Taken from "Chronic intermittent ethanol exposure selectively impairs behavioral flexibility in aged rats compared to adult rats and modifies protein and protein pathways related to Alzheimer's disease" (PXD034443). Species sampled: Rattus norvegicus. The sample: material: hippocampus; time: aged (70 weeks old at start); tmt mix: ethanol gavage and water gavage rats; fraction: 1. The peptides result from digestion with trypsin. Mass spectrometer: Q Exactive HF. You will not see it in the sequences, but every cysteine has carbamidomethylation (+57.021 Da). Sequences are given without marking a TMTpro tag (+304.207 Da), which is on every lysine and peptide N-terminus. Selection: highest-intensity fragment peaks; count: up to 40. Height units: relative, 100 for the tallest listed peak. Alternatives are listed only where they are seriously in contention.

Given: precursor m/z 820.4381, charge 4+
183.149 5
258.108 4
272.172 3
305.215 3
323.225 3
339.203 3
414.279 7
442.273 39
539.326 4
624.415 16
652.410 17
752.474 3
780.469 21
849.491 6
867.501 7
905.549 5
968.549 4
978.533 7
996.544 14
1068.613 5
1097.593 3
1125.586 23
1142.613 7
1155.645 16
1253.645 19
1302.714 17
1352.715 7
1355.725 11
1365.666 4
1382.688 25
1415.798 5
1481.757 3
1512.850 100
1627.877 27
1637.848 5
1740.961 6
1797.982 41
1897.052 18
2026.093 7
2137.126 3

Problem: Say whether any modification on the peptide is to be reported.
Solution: No, nothing to report.

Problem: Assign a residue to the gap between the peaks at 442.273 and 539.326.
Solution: Subtraction gives 97.053, which matches the residue mass of proline (P) (97.053).

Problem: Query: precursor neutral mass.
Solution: 3277.723 Da, where the mass equals 4 times (m/z − 1.00728).

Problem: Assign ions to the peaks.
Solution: {"272.172": "y2", "905.549": "y5", "1068.613": "y6", "1155.645": "y7", "1302.714": "y8", "1415.798": "y9", "1512.850": "y10", "1627.877": "y11", "1740.961": "y12", "1797.982": "y13", "1897.052": "y14", "2026.093": "y15", "442.273": "b1", "539.326": "b2", "652.410": "b3", "780.469": "b4", "867.501": "b5", "996.544": "b6", "1125.586": "b7", "1253.645": "b8", "1382.688": "b9", "1481.757": "b10", "2137.126": "y16-17", "849.491": "b5-18", "978.533": "b6-18", "1365.666": "b9-17", "414.279": "a1", "624.415": "a3", "752.474": "a4", "968.549": "a6", "1097.593": "a7", "258.108": "int(EQ)", "339.203": "int(PLQ)", "305.215": "cleaved tag"}

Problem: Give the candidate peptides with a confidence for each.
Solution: HPLQSEEQEVGIDPLFSYSNKPR, 0.99

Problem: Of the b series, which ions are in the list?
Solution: b1, b2, b3, b4, b5, b6, b7, b8, b9 and b10.